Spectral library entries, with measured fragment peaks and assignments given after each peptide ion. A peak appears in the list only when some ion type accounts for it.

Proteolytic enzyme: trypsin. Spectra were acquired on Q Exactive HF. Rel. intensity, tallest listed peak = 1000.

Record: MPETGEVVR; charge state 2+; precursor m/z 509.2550
102.06	64 [immonium E]
104.05	500 [immonium M]
158.09	63 [y1-NH3]
159.08	48 [internal TG]
175.12	423 [y1]
199.11	336 [internal PE-CO]
201.10	109 [a2]
227.10	347 [internal PE]
229.10	61 [b2]
257.16	42 [y2-NH3]
274.19	60 [y2]
310.14	49 [internal PET-H2O]
328.15	96 [internal PET]
358.14	131 [b3]
373.25	139 [y3]
434.73	238 [y8-H2O^2]
443.73	633 [y8^2]
502.29	42 [y4]
559.32	320 [y5]
660.37	1000 [y6]
771.40	169 [y7-H2O]
789.41	771 [y7]
886.46	745 [y8]
Match confidence: high, 99%

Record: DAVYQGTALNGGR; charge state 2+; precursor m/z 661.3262
136.08	443 [immonium Y]
158.09	76 [y1-NH3]
159.08	160 [a2]
175.12	326 [y1]
187.07	543 [b2]
258.14	149 [a3]
286.14	564 [b3]
289.16	71 [y3]
403.20	147 [y4]
428.22	96 [y9-H2O^2]
587.33	158 [y6]
688.37	148 [y7]
727.38	77 [y8-H2O]
745.39	1000 [y8]
856.43	144 [y9-NH3]
873.45	536 [y9]
1036.51	473 [y10]
Match confidence: high, 99%

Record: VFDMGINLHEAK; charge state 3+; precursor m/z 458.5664
102.05	65 [immonium E]
104.05	97 [immonium M]
110.07	96 [immonium H]
120.08	1000 [immonium F]
129.10	131 [y1-H2O]
130.09	77 [y1-NH3]
143.12	98 [internal GI-CO]
147.11	129 [y1]
171.11	41 [internal GI]
201.12	41 [y2-NH3]
218.15	68 [y2]
219.08	259 [internal DM-CO]
219.15	361 [a2]
235.11	118 [internal FD-CO]
247.07	101 [internal DM]
247.14	45 [b2]
263.10	108 [internal FD]
267.11	78 [internal HE]
285.15	43 [internal GIN]
304.09	126 [internal DMG]
329.18	59 [y3-H2O]
347.19	48 [y3]
362.17	41 [b3]
441.24	62 [y8^2]
484.25	150 [y4]
494.23	58 [internal NLHE]
506.76	36 [y9^2]
597.34	66 [y5]
711.37	194 [y6]
824.47	64 [y7]
881.48	234 [y8]
1012.51	44 [y9]
Match confidence: high, 99%